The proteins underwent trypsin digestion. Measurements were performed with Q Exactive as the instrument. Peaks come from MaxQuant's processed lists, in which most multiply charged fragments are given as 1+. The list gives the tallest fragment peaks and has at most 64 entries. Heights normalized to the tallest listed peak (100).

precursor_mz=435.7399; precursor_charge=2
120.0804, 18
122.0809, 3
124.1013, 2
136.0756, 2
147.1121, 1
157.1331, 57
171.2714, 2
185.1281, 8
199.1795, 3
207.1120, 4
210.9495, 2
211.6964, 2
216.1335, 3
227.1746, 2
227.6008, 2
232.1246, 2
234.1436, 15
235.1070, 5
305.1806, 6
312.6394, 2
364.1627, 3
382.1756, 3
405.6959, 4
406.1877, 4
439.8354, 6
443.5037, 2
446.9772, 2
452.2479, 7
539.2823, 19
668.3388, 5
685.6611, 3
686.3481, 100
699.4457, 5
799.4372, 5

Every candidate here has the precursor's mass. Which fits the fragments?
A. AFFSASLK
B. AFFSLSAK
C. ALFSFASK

C (ALFSFASK). b and y ions with a match: 2 for A, 3 for B and 8 for C.

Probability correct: 0.99
Peak annotations:
147.1121	y1
234.1436	y2
305.1806	y3
452.2479	y4
539.2823	y5
686.3481	y6
799.4372	y7
185.1281	b2
216.1335	y2-H2O
668.3388	y6-H2O
157.1331	a2
207.1120	internal FS-CO
235.1070	internal FS
364.1627	internal FSF-H2O
382.1756	internal FSF
120.0804	F immonium